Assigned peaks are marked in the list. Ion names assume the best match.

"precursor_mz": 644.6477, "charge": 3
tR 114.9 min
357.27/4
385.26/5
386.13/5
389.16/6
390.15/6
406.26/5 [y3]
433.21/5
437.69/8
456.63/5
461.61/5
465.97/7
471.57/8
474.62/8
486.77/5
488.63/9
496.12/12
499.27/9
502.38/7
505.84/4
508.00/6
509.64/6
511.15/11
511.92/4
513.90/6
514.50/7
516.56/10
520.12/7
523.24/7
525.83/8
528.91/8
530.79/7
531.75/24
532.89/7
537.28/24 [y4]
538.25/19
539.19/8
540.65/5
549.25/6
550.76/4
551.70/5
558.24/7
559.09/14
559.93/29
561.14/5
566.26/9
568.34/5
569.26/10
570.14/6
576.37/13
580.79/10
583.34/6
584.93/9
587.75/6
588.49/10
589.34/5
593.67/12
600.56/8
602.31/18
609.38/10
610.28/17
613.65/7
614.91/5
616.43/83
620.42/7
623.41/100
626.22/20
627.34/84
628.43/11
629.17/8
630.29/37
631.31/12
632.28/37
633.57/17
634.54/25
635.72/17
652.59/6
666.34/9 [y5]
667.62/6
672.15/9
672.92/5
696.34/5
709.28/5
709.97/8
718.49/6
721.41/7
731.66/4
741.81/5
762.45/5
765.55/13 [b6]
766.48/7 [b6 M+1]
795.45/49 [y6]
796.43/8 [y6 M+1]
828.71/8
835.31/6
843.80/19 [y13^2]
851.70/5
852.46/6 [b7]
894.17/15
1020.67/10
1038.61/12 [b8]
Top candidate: FVYELLSWVEEMQMK
Conf.: secure, 99%
Mods: none | Calculated mass: 1930.9209 Da | Error: +0.2 ppm | Measured neutral mass: 1930.921 Da | Stretches of unproven order: F1-V2, Y3-L6, Q13-K15

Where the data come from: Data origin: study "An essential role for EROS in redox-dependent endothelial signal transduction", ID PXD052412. The sample comes from Homo sapiens. Experimental condition: strain: HUVEC; material: cells. The digestion used trypsin. Recorded with CID fragmentation (instrument: LTQ Orbitrap Elite). Fragment m/z values are accurate only to about 0.5.